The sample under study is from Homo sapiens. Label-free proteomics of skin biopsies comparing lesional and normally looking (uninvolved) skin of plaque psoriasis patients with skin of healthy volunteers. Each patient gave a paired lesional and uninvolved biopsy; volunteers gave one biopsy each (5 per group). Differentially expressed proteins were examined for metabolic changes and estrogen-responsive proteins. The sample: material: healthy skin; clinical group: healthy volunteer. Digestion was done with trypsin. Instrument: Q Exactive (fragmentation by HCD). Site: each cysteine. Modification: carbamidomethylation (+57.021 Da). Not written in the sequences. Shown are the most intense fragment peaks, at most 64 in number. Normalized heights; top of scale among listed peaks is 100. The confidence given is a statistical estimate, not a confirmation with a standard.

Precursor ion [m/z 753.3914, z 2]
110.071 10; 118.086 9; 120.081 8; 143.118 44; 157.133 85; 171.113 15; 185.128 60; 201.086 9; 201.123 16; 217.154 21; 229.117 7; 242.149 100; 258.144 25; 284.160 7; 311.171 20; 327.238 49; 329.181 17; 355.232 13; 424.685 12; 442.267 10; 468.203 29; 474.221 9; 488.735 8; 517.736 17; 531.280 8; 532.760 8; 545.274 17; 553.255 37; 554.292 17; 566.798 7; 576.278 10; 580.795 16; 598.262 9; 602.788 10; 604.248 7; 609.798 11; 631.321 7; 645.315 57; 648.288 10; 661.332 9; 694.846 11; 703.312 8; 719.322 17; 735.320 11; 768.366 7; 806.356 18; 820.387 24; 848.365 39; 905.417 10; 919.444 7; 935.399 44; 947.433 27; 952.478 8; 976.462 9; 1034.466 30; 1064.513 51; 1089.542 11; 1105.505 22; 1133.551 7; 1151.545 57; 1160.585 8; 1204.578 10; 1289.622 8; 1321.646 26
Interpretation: ALGISPFHEHAEVV
Assignment confidence: confident, 99%
Chemical formula: C69H104N18O20 | Matched intensity: 65% | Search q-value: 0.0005 | From protein: Transthyretin (TTR, P02766) | Residues: 101-114 | Precursor neutral mass: 1504.768 Da | Termini: one end was not made by the enzyme
Fragment ions: b3 (242.149), a2 (157.133), b2 (185.128), b12^2+ (645.315), y10 (1151.545), y9 (1064.513), a4 (327.238), LG-CO internal (143.118), y12 (1321.646), GIS internal (258.144), y7 (820.387), y2 (217.154), PFHEHA internal (719.322), y5 (554.292), b10^2+ (545.274), IS internal (201.123), b11^2+ (580.795), LG internal (171.113), b4 (355.232), b10 (1089.542), b13^2+ (694.846), PFHEH internal (648.288), H immonium (110.071), b5 (442.267), y10^2+ (576.278), AE internal (201.086), y12^2+ (661.332), y1 (118.086), b9 (952.478), y9^2+ (532.760), b12 (1289.622), b11 (1160.585), F immonium (120.081), EV internal (229.117)